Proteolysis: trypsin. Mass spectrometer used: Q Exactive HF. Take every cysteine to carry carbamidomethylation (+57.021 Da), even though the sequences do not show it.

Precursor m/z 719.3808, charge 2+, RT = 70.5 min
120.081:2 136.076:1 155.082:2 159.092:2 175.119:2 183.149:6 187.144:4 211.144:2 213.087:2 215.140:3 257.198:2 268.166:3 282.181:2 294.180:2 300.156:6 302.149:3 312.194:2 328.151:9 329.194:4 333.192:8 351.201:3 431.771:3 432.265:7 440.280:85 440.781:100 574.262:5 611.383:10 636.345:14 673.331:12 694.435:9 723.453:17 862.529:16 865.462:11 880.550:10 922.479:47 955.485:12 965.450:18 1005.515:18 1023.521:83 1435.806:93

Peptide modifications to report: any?
No modification to report.

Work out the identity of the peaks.
ion	m/z
y2	333.192
y3	432.265
y5	636.345
y8	865.462
y9	922.479
y10	1023.521
b3	302.149
y10-H2O	1005.515
int GPL	268.166
int PLT-H2O	294.180
int PLT	312.194
imm F	120.081
imm W	159.092

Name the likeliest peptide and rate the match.
FGPLTGTGAGFVWK
Confidence: 99%

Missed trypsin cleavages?
None were missed.

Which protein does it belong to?
NADH:ubiquinone reductase (non-electrogenic) (CHLRE_19g750547v5, A0A2K3CNE3), residues 589 to 602.